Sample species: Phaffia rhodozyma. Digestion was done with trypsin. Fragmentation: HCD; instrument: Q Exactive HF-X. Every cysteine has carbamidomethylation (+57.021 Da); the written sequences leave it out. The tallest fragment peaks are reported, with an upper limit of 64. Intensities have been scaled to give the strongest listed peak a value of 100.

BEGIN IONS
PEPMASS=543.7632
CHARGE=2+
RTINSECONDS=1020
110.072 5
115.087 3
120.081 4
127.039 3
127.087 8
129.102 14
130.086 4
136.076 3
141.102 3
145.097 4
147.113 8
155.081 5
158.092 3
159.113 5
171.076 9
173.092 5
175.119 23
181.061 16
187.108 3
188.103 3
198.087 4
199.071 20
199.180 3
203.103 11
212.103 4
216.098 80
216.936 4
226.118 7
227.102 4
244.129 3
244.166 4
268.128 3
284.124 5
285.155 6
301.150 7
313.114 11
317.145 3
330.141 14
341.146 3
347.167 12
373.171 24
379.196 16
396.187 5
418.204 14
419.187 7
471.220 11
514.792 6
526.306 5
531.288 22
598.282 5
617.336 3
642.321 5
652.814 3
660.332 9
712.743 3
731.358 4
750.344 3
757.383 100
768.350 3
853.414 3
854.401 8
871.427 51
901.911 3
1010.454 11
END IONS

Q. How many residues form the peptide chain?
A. 10 amino acid residues.

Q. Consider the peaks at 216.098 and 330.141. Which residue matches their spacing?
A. The gap is 114.043, which matches asparagine (N), residue mass 114.043.

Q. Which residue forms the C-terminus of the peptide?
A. R (arginine).

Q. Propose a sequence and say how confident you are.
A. SQNPELAGDR 0.99

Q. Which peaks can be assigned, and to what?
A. y1 = 175.119, y3 = 347.167, y4 = 418.204, y5 = 531.288, y6 = 660.332, y7 = 757.383, y7++ = 379.196, y8 = 871.427, b2 = 216.098, b3 = 330.141, y1-NH3 = 158.092, y6-H2O = 642.321, y8-H2O = 853.414, y8-NH3 = 854.401, b2-H2O = 198.087, b2-NH3 = 199.071, b3-NH3 = 313.114, a2 = 188.103, int NP = 212.103, int PE = 227.102, int NPE = 341.146

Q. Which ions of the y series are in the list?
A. y1, y3, y4, y5, y6, y7 and y8.

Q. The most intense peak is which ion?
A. m/z 757.383 is assigned as y7, that is, the last 7 residues (PELAGDR), charge 1+.

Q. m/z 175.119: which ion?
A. m/z 175.119 represents y1, namely the last residue (R), charge 1+.

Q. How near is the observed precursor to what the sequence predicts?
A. Against the calculated m/z of 543.7624, the error is +1.6 ppm.